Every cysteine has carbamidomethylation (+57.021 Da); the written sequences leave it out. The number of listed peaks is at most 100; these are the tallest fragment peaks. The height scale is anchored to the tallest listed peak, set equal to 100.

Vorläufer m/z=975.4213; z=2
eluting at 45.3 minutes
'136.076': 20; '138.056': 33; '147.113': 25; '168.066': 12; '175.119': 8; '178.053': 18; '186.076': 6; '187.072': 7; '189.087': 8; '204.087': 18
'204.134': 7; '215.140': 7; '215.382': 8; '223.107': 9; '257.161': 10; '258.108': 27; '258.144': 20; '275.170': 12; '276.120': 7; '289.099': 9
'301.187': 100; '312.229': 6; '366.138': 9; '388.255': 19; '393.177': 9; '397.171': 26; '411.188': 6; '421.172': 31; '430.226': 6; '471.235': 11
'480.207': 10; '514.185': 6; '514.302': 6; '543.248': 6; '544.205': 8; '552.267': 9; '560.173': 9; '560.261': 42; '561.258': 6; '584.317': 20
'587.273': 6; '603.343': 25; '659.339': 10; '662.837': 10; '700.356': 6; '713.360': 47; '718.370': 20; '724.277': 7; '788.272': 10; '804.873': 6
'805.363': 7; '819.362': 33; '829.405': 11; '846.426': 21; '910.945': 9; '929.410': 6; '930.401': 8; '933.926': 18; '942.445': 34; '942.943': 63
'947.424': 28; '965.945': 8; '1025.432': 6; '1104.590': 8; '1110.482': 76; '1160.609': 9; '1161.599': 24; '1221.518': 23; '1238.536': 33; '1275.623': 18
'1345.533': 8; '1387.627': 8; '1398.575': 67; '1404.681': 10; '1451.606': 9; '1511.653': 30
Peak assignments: no assignments
Best hit: no peptide assigned

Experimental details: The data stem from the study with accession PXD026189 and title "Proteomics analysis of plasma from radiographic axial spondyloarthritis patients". The analysed material came from Homo sapiens. Conditions of this sample: material: depleted plasma; treatment: adalimumab; clinical group: axial spondyloarthritis, non-responder. Digestion enzyme: trypsin. The spectra were recorded on Q Exactive HF.